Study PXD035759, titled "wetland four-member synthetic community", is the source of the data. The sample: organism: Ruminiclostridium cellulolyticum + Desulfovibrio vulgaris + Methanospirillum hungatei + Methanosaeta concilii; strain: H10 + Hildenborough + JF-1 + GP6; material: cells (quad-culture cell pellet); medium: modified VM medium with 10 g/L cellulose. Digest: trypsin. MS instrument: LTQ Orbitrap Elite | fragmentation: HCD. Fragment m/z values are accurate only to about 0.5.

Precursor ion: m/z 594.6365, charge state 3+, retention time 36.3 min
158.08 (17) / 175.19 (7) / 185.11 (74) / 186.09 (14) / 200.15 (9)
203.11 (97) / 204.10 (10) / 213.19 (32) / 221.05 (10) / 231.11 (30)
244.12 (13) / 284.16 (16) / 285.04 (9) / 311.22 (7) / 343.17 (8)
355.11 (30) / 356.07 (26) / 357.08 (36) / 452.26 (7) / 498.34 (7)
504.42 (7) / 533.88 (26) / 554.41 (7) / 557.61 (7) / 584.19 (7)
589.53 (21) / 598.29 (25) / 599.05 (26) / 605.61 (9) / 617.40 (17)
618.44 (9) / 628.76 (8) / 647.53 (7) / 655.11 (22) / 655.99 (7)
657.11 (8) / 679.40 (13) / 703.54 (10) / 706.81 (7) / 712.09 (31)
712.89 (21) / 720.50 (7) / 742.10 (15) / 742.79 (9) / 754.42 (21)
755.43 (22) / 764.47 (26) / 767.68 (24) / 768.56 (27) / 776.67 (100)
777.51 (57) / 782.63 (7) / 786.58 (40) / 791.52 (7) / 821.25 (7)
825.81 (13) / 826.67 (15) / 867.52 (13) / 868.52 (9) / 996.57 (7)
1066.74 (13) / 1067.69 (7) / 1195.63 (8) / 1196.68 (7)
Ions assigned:
| m/z | ion |
|---|---|
| 158.08 | y1-NH3 |
| 175.19 | y1 |
| 203.11 | a2 |
| 213.19 | b2-H2O |
| 231.11 | b2 |
| 498.34 | y8(2+) |
| 533.88 | y9(2+) |
| 589.53 | y10-H2O(2+) |
| 598.29 | y10(2+) |
| 617.40 | y5 |
| 618.44 | y5 13C |
| 655.11 | y11(2+) |
| 712.09 | y12(2+) |
| 754.42 | y6 |
| 776.67 | y13(2+) |
| 825.81 | y14(2+) |
| 867.52 | y7 |
| 868.52 | y7 13C |
| 1066.74 | y9 |
| 1067.69 | y9 13C |
| 1195.63 | y10 |
| 1196.68 | y10 13C |
Top hit: MVENIEAQLHNSLQR, secure
Monoisotopic mass: 1780.8890 Da | Precursor error: -0.8 ppm | Explained intensity: 44% | Observed mass: 1780.888 Da | Order taken from the database: N11-Q14